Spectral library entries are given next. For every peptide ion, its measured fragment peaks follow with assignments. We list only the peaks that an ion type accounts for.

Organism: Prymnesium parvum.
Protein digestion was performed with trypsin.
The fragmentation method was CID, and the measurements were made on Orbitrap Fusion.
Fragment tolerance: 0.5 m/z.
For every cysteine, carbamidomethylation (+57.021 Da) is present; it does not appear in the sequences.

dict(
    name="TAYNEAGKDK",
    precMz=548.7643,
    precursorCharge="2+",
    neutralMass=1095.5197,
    ms2=[(173.08,23.2,"b2"),(244.14,5.9,"y2-H2O"),(262.13,20.6,"y2"),(308.16,16.7,"a3"),(336.09,11.2,"b3"),(390.20,8.5,"y3"),(429.23,7.2,"y4-H2O"),(447.31,31.2,"y4"),(448.23,6.3,"y4 M+1"),(450.17,5.8,"b4"),(462.73,100.0,"y8^2"),(498.33,13.8,"y9^2"),(500.33,6.5,"y5-H2O"),(518.36,54.4,"y5"),(519.19,21.6,"y5 M+1"),(539.71,30.2,"parent-H2O^2"),(579.38,12.9,"b5"),(632.30,4.9,"b6-H2O"),(647.30,23.1,"y6"),(650.31,8.3,"b6"),(743.36,6.4,"y7-H2O"),(744.42,7.2,"y7-NH3"),(761.41,58.7,"y7"),(762.30,34.2,"y7 M+1"),(835.41,7.3,"b8"),(924.43,66.2,"y8"),(925.50,45.7,"y8 M+1"),(950.43,12.8,"b9")]
)
Est. probability: 0.99